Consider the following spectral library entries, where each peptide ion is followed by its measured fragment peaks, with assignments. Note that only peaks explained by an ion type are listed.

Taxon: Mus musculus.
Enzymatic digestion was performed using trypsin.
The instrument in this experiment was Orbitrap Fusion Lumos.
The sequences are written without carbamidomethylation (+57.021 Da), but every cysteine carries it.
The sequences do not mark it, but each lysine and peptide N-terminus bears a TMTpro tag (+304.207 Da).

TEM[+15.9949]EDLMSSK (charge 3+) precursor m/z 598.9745
  305.214   75 "tag ion"
  406.262   24 "b1"
  451.320   100 "y1"
  535.304   43 "b2"
  538.352   36 "y2"
  625.383   77 "y3"
  682.340   28 "b3"
  756.424   16 "y4"
  862.410   38 "b5-CH4SO"
  926.409   81 "b5"
Match confidence: 0.99

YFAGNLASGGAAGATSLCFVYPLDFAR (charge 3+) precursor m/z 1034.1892
  120.080   34 "imm F"
  136.075   18 "imm Y"
  175.119   28 "y1"
  305.214   33 "tag ion"
  326.171   18 "internal PLD"
  393.224   50 "y3"
  468.278   30 "b1"
  508.251   12 "y4"
  615.346   32 "b2"
  686.383   36 "b3"
  718.388   67 "y6"
  743.405   20 "b4"
  857.447   100 "b5"
  881.451   50 "y7"
  970.531   86 "b6"
  980.520   16 "y8"
  1041.569   43 "b7"
  1127.590   31 "y9"
  1242.642   28 "b10"
  1287.618   39 "y10"
  1400.703   15 "y11"
  1487.734   18 "y12"
  1588.780   17 "y13"
  1716.837   15 "y15"
Match confidence: 0.99